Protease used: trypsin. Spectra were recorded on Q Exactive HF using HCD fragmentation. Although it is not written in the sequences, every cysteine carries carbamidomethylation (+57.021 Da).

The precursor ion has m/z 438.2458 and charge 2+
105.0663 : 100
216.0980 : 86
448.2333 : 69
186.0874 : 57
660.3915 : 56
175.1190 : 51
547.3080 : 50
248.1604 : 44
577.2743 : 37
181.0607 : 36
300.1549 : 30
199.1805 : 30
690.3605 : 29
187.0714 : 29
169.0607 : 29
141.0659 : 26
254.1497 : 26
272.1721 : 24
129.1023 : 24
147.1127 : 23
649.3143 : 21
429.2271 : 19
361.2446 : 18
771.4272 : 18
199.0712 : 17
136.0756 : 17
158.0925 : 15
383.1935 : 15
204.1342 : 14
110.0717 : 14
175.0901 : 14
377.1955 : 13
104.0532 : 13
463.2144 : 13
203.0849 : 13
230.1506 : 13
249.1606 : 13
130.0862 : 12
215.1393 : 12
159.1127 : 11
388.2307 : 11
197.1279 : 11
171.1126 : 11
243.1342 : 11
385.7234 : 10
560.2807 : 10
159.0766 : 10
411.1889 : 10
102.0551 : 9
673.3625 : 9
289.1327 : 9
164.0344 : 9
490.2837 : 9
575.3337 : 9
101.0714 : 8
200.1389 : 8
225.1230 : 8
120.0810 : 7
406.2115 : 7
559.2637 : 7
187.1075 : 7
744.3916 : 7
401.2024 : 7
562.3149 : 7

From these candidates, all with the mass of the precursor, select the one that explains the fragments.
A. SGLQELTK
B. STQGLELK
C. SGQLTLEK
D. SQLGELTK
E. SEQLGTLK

Answer: D
Series b and y, matched ions: 4 for A, 1 for B, 2 for C, 7 for D and 2 for E.

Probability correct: 99%
Fragment annotation: 101.0714 = imm(Q), 102.0551 = imm(E), 129.1023 = y1-18, 130.0862 = y1-17, 147.1127 = y1, 199.0712 = b2-17, 216.0980 = b2, 230.1506 = y2-18, 248.1604 = y2, 300.1549 = int(LGE), 361.2446 = y3, 385.7234 = y7-18(2+), 401.2024 = int(GELT), 490.2837 = y4, 547.3080 = y5, 660.3915 = y6, 771.4272 = y7-17